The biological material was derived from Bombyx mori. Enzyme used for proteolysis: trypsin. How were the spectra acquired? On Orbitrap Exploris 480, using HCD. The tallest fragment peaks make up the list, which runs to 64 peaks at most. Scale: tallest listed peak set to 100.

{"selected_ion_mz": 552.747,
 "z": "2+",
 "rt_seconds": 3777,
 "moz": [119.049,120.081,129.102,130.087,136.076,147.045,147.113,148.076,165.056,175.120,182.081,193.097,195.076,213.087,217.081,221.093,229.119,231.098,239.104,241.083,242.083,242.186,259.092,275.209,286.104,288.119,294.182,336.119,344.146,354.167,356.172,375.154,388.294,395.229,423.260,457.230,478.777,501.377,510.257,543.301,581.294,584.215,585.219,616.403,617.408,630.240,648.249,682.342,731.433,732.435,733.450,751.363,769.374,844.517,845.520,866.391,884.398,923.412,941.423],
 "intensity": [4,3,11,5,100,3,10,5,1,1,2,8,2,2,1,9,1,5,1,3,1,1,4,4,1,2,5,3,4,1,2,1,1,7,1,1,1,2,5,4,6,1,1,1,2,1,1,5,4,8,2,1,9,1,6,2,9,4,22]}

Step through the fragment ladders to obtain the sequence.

The precursor ion (m/z 552.747, charge 2+) has a neutral mass of 1103.479 Da.

y ladder, starting at 19.018 for water plus a proton, read from the C-terminus:
y1 147.113: +128.095 = K
y2 294.182: +147.069 = F
y3 395.229: +101.047 = T
y4 510.257: +115.028 = D
y5 581.294: +71.037 = A
y6 682.342: +101.048 = T
y7 769.374: +87.032 = S
y8 884.398: +115.024 = D
y9 941.423: +57.025 = G
Interval from the last y ion to the full peptide (MH+): 163.06 = Y

Stepping through the b ions from the N-terminus, beginning from a proton (1.007):
b2 221.093: +220.086 = a gap that could be G + Y
b3 336.119: +115.026 = D

This spectrum was matched to YGDSTADTFK, which has a computed mass of 1103.477 Da.

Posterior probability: 99%
Peak annotations: 147.113 -> y1; 294.182 -> y2; 395.229 -> y3; 510.257 -> y4; 581.294 -> y5; 682.342 -> y6; 769.374 -> y7; 884.398 -> y8; 941.423 -> y9; 221.093 -> b2; 336.119 -> b3; 129.102 -> y1-H2O; 130.087 -> y1-NH3; 751.363 -> y7-H2O; 866.391 -> y8-H2O; 923.412 -> y9-H2O; 193.097 -> a2; 217.081 -> internal DT; 288.119 -> internal TAD; 375.154 -> internal DSTA; 120.081 -> immonium F; 136.076 -> immonium Y